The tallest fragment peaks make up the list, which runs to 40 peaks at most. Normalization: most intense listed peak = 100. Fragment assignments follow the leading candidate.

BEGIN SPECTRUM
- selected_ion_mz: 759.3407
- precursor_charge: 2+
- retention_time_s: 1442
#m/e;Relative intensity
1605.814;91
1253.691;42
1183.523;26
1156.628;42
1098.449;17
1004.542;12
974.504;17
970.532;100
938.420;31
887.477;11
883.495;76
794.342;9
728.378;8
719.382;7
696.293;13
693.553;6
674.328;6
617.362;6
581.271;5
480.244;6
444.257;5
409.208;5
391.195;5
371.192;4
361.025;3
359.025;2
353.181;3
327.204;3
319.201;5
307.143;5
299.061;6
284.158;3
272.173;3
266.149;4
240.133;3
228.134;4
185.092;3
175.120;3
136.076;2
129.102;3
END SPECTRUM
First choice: none found
Measured neutral mass: 1516.667 Da

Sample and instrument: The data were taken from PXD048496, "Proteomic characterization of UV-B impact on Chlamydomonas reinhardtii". The sample comes from Chlamydomonas reinhardtii. Sample details: material: cells, membrane-enriched pellet; treatment: UV-B; time: 16 h; medium: High Salt Medium. Enzyme used for proteolysis: trypsin. Spectrometer: Q Exactive HF.